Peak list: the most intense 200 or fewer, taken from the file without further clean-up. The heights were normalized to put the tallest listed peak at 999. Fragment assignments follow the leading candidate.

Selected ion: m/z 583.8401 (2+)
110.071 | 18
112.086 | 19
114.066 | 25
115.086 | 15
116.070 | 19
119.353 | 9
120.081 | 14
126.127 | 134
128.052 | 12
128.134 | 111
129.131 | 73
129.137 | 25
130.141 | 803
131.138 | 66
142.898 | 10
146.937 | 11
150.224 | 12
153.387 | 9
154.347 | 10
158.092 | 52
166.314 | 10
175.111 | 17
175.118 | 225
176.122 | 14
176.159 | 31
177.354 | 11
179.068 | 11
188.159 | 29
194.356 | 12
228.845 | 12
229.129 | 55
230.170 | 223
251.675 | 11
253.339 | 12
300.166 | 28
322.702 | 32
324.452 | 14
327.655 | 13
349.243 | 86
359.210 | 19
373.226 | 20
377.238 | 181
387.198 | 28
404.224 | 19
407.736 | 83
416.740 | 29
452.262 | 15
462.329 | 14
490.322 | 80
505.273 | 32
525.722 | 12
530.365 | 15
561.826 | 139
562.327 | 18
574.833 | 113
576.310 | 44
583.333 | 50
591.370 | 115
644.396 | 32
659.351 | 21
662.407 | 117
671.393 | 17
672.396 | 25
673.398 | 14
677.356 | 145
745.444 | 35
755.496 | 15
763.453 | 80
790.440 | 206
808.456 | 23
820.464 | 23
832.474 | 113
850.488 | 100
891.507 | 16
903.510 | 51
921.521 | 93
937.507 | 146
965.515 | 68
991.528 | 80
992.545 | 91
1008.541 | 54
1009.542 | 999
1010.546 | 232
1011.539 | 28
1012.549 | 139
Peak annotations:
175.118 → y1
404.224 → y4
505.273 → y5
576.310 → y6
677.356 → y7
790.440 → y8
377.238 → b1
490.322 → b2
591.370 → b3
662.407 → b4
763.453 → b5
850.488 → b6
921.521 → b7
158.092 → y1-NH3
229.129 → y2-NH3
300.166 → y3-NH3
387.198 → y4-NH3
659.351 → y7-H2O
644.396 → b4-H2O
745.444 → b5-H2O
832.474 → b6-H2O
903.510 → b7-H2O
349.243 → a1
462.329 → a2
574.833 → precursor-H2O^2
112.086 → immonium R-NH3
120.081 → immonium F
230.170 → tag ion
126.127 → tag reporter
128.134 → tag reporter
129.131 → tag reporter
129.137 → tag reporter
130.141 → tag reporter
131.138 → tag reporter
176.122 → y1 M+1
Call: [+229.1629]-FLTATSAAR
Match probability: 99%
Modified residues: a TMT 6/10/11-plex tag on the N-terminus; Formula: C49[13C]4H88N13[15N]O15; Precursor mass error: -0.1 ppm; Matched intensity: 56%; Bonds covered: 8 of 8; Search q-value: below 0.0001; From protein: Aminotransferase class I/classII large domain-containing protein (AADAT, A0ABI7WUK7); Neutral mass: 1165.666 Da; Residues the ladder does not order: none

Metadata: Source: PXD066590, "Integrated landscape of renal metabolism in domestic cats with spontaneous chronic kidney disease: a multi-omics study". Taxon: Felis catus. Conditions of this sample: material: kidney medulla. Protease for the digest: trypsin. The instrument was Orbitrap Fusion Lumos.